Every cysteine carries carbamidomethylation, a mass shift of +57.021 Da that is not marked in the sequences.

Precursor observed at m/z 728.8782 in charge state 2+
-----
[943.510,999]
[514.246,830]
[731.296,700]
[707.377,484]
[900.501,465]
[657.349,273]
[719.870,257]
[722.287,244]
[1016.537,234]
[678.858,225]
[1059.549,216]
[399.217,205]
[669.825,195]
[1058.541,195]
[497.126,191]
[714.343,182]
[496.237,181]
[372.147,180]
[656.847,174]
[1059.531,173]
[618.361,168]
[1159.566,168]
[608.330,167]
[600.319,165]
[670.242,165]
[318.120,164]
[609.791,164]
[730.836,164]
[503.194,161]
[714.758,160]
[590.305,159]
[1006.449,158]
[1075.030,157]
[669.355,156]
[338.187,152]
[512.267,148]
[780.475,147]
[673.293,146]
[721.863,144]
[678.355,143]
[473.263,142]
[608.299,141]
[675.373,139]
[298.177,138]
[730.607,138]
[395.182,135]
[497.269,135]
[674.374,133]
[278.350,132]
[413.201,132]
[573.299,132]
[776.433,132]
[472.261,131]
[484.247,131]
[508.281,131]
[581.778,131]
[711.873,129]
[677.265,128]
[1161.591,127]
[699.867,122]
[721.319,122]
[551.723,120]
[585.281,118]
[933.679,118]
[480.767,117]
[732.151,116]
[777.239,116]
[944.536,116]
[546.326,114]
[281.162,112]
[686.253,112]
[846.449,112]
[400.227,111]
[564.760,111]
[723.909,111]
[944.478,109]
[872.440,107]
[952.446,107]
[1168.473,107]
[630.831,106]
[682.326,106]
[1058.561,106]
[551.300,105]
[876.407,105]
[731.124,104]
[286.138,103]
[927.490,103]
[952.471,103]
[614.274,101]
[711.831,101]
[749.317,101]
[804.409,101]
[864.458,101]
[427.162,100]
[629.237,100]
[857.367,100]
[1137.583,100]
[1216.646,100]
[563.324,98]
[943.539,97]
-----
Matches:
* TPVTDPATGAVK(carb)EK (confidence 0.35)
Precursor neutral mass: 1455.742 Da
Fragment ions: 943.510 (y9), 514.246 (b5), 657.349 (y6-NH3), 719.870 (parent-H2O++), 678.858 (y13++ isotope), 1059.549 (y10 isotope), 399.217 (b4), 1058.541 (y10), 496.237 (b5-H2O), 1159.566 (y11), 600.319 (y5-NH3), 669.355 (y13-H2O++), 678.355 (y13++), 298.177 (b3), 497.269 (int PATGAV), 674.374 (y6), 413.201 (int PVTD), 472.261 (y9++), 546.326 (y4), 846.449 (y8), 682.326 (b7)

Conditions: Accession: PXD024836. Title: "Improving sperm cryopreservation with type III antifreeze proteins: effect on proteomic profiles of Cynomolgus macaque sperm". Sample details: organism: Macaca fascicularis; material: sperm. Proteolytic enzyme: trypsin. The mass spectrometer used for acquisition was timsTOF Pro.